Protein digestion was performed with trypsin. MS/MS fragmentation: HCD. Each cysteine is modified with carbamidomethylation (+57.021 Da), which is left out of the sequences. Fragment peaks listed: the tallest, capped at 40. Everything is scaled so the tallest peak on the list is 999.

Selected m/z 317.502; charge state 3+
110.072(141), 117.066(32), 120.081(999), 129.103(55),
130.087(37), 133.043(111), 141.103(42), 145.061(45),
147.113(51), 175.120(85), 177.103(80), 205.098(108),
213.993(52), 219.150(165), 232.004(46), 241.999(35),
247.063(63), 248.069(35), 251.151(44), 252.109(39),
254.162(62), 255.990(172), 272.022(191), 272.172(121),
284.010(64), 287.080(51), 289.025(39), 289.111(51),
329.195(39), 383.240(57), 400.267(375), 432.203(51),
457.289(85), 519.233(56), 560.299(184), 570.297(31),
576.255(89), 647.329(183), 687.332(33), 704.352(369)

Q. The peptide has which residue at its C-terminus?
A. The residue is lysine (K).

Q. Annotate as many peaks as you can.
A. y1 147.113; y3 400.267; y4 560.299; y5 647.329; y6 704.352; y1-H2O 129.103; y1-NH3 130.087; y3-NH3 383.240; y6-NH3 687.332; a2 219.150; int GS-CO 117.066; int GS 145.061; int FG-CO 177.103; int FG 205.098; int SC 248.069; int PR 254.162; Imm-F 120.081; Imm-C(cam) 133.043

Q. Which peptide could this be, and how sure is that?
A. VFGSCPRK (confident, 99%)